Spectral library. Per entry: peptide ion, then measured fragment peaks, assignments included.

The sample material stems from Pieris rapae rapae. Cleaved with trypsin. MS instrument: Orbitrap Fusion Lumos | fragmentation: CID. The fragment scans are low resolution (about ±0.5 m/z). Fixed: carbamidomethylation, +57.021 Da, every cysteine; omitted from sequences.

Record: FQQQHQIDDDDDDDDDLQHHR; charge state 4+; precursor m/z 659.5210
276.0 9 b2
514.2 9 b4-18
523.9 12
545.9 33
561.8 12
563.8 9
570.2 10
576.1 11 y14^3 or y9^2
577.2 9
593.9 10
602.2 15
603.1 9
606.8 12
611.4 18
613.9 9 y15^3
619.4 9 b10-18^2
622.9 11
623.8 23
628.2 14 b10^2
633.4 12 y10^2
639.9 22
641.0 34
641.8 100
642.7 21
649.2 13
650.5 70
651.4 34
690.9 16 y11^2
702.2 12 y17^3
739.1 14
748.4 14 y12^2
775.8 19
781.6 77
782.3 19
787.4 32 y19^3 or y6-18
788.4 9
806.0 19 y13^2
824.5 23
863.4 33 y14^2
919.9 10 y15^2
Reliability: 99%

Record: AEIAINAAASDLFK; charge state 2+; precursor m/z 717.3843
314.1 28 b3
385.1 32 b4
498.2 31 b5
522.1 30 y4
584.3 19 a6
595.1 20 b6-17
609.2 72 y5
617.4 68 y12^2
628.0 19
643.2 22
655.2 18
661.4 38
664.3 50
675.6 19
677.5 21
680.2 47 y6
682.0 18 y13^2
683.2 30 b7
685.9 22
690.3 100
691.4 26
696.7 21
699.0 48
699.9 59
702.9 26
705.6 22
708.0 47 p-18^2
709.0 32
737.2 17 b8-17
751.3 77 y7
808.7 19
822.4 43 y8
825.3 28 b9
913.2 18
936.3 79 y9
937.3 48 y9+i
1049.5 28 y10
1120.4 34 y11
1121.3 28 y11+i
1287.6 18 b13
Reliability: 99%